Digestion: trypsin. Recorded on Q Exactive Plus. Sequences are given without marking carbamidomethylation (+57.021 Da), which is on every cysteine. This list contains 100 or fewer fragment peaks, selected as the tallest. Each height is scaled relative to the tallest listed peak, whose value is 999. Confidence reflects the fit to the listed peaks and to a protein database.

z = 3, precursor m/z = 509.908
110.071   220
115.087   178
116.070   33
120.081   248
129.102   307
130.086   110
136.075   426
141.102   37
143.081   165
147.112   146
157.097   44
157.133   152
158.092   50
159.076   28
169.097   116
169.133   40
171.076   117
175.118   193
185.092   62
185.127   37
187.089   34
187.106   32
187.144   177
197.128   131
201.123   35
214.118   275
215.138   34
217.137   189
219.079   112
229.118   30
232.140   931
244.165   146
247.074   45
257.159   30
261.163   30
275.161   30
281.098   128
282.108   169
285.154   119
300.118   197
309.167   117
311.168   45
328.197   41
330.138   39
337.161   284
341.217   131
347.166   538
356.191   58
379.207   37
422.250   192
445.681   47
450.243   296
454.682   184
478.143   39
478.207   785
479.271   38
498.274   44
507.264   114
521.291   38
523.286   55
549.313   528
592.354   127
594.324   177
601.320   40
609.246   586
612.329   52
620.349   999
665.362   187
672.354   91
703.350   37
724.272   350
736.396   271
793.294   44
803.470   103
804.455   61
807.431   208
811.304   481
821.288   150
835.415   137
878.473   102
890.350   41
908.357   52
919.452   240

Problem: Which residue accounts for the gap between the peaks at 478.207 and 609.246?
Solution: With a residue mass of 131.040, methionine (M) matches the gap of 131.039.

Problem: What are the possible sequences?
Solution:
1) AGAHIVAPSDMMDGR (confidence 99%)

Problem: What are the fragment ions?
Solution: 110.071: Imm-H | 141.102: int(AP-CO) | 157.097: int(PS-CO) | 158.092: y1-NH3+ | 169.097: int(AP) | 175.118: y1+ | 185.092: int(PS) | 219.079: int(DM-CO) | 232.140: y2+ | 247.074: int(DM) | 275.161: b6++ | 282.108: int(PSD-H2O) | 300.118: int(PSD) | 309.167: a4+ | 330.138: y3-NH3+ | 337.161: b4+ | 347.166: y3+ | 379.207: int(GAHI) | 422.250: a5+ | 445.681: y8-H2O++ | 450.243: b5+ | 454.682: y8++ | 478.207: y4+ | 549.313: b6+ | 592.354: a7+ | 609.246: y5+ | 620.349: b7+ | 724.272: y6+ | 793.294: y7-H2O+ | 811.304: y7+ | 890.350: y8-H2O+ | 908.357: y8+ | 919.452: b10+